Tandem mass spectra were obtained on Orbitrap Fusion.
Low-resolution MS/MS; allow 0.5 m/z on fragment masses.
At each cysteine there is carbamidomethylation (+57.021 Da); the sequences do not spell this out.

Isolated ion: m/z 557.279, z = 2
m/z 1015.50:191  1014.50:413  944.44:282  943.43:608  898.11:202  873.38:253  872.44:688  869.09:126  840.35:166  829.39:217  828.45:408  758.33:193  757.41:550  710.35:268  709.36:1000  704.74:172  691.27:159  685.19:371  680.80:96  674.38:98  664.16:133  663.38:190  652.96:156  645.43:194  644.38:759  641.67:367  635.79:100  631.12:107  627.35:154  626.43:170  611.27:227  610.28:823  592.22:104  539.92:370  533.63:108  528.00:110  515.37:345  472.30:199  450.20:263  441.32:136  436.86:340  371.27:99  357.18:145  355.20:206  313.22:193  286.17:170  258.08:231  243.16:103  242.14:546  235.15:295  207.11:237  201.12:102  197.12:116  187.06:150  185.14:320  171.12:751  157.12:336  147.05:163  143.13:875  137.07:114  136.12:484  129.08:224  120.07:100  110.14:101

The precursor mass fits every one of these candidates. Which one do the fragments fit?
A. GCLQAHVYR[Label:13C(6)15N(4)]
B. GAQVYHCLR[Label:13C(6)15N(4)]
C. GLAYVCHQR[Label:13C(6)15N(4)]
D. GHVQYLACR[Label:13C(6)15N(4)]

Option: C; peptide: GLAYVCHQR[Label:13C(6)15N(4)]. Matched b and y ions stand at 1 for A, 3 for B, 13 for C and 1 for D.

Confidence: firm, 99%
Peak annotations: 110.14 = imm H, 136.12 = imm Y, 143.13 = a2, 171.12 = b2, 185.14 = y1, 242.14 = b3, 313.22 = y2, 355.20 = y5++, 436.86 = y6++, 450.20 = y3, 472.30 = y7++, 610.28 = y4, 611.27 = y4 isotope, 709.36 = y5, 710.35 = y5 isotope, 872.44 = y6, 873.38 = y6 isotope, 943.43 = y7, 944.44 = y7 isotope